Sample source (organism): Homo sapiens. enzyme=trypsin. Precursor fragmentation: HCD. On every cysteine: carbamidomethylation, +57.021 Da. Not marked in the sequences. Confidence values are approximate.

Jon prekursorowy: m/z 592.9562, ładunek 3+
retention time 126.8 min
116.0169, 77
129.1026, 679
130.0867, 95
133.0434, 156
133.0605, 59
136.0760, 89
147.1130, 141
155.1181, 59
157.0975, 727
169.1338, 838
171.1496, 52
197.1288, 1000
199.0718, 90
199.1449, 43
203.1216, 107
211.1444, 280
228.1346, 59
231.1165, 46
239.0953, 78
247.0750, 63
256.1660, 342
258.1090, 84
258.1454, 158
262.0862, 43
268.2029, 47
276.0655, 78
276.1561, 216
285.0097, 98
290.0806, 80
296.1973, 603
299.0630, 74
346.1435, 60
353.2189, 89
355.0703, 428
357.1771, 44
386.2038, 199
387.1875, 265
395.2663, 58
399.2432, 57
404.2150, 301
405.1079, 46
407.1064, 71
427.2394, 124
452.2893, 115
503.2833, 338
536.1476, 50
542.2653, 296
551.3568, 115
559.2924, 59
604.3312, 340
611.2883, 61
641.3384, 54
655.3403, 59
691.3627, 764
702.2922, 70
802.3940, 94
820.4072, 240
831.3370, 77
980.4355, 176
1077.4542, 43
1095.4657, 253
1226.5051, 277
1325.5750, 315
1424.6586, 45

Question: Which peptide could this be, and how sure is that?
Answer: GVVPVVMDCESTVQEK
Posterior probability: 99%

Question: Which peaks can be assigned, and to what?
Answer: a2 = 129.1026, y1-NH3 = 130.0867, imm C(cam) = 133.0434, y1 = 147.1130, b2 = 157.0975, internal VP-CO = 169.1338, internal VV-CO = 171.1496, internal VP = 197.1288, internal VV = 199.1449, internal VM-CO = 203.1216, internal VQ = 228.1346, internal VM = 231.1165, internal MD = 247.0750, b3 = 256.1660, internal QE = 258.1090, y2-H2O = 258.1454, internal CE-CO = 262.0862, internal DC = 276.0655, y2 = 276.1561, internal CE = 290.0806, internal VVP = 296.1973, internal VMD = 346.1435, b4 = 353.2189, internal VQE = 357.1771, y3-H2O = 386.2038, y3-NH3 = 387.1875, internal VVPV = 395.2663, y3 = 404.2150, internal DCE = 405.1079, internal MDC = 407.1064, internal PVVM = 427.2394, b5 = 452.2893, y4 = 503.2833, internal MDCE = 536.1476, internal PVVMD = 542.2653, b6 = 551.3568, y5 = 604.3312, y6 = 691.3627, internal PVVMDC = 702.2922, y7-H2O = 802.3940, y7 = 820.4072, y8 = 980.4355, y9-H2O = 1077.4542, y9 = 1095.4657, y10 = 1226.5051, y11 = 1325.5750

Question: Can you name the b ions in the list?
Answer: b2, b3, b4, b5 and b6.

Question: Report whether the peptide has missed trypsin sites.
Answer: Count: 0.